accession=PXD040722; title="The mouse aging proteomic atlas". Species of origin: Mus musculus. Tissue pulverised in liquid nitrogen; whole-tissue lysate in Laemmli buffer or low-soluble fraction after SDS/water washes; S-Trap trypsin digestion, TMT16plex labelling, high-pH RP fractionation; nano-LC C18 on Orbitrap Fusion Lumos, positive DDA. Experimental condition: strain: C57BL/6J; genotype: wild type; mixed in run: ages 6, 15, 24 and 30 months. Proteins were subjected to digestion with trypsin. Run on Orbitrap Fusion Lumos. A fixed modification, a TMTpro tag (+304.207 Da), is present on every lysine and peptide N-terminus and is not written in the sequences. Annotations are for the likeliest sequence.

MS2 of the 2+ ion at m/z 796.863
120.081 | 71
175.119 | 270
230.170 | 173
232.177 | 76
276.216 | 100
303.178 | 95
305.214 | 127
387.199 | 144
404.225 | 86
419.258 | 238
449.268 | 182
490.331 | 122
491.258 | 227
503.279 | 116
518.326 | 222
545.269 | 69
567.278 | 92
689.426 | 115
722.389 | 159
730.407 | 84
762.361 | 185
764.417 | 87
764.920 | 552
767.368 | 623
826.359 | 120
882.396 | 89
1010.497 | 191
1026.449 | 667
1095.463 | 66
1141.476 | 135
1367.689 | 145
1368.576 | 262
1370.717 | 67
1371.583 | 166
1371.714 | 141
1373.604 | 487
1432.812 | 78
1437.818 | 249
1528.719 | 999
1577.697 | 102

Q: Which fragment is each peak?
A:
ion	m/z
imm(F)	120.081
y(1)	175.119
y(3)	303.178
tag ion	305.214
y(4)-NH3	387.199
y(4)	404.225
y(5)	491.258
b(2)-CH4SO	503.279
b(2)	567.278
b(5)-CH4SO	762.361
y(7)	767.368
b(5)	826.359
y(8)	882.396
y(10)	1026.449
y(11)	1141.476

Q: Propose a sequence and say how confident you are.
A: M[+15.9949]DGSDFESTGAR
Confidence: almost certain
Lower-ranked matches: none in contention